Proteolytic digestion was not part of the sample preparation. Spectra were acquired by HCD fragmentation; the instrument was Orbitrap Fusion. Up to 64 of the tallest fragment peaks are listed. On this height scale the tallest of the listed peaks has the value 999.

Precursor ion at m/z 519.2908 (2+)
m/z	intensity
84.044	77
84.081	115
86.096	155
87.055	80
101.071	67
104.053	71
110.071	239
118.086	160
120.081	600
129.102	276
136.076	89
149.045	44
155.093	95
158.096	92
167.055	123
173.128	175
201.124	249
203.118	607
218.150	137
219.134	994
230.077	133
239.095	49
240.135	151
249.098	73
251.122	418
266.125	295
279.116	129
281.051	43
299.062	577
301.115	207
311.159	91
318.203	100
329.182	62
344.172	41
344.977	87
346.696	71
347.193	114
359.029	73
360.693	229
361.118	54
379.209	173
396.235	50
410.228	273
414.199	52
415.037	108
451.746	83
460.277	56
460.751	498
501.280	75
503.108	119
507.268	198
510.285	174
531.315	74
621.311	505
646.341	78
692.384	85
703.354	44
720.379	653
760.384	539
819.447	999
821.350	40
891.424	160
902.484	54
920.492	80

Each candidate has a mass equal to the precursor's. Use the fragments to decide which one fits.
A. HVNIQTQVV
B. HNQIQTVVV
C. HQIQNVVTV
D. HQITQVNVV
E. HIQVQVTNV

Option C: HQIQNVVTV. b and y ion matches: 4 for A, 5 for B, 15 for C, 5 for D and 4 for E.

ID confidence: very high, 99%
Ions assigned: 819.447 (b7), 219.134 (y2), 720.379 (b6), 621.311 (b5), 460.751 (b8^2), 266.125 (b2), 410.228 (b7^2), 201.124 (y2-H2O), 110.071 (immonium H), 360.693 (b6^2), 507.268 (b4), 510.285 (prec-H2O^2), 379.209 (b3), 118.086 (y1), 86.096 (immonium L/I), 318.203 (y3), 311.159 (b5^2), 692.384 (a6), 451.746 (b8-H2O^2), 920.492 (b8), 87.055 (immonium N), 84.044 (immonium Q-NH3), 531.315 (y5), 249.098 (b2-NH3), 101.071 (immonium Q), 902.484 (b8-H2O), 703.354 (b6-NH3)
Apparently also in the isolation window: FMNDAIEKA (2+, m/z 519.75): 218.150 (y2), 279.116 (b2), 347.193 (y3), 460.277 (y4), 646.341 (y6), 760.384 (y7), 821.350 (b7), 891.424 (y8)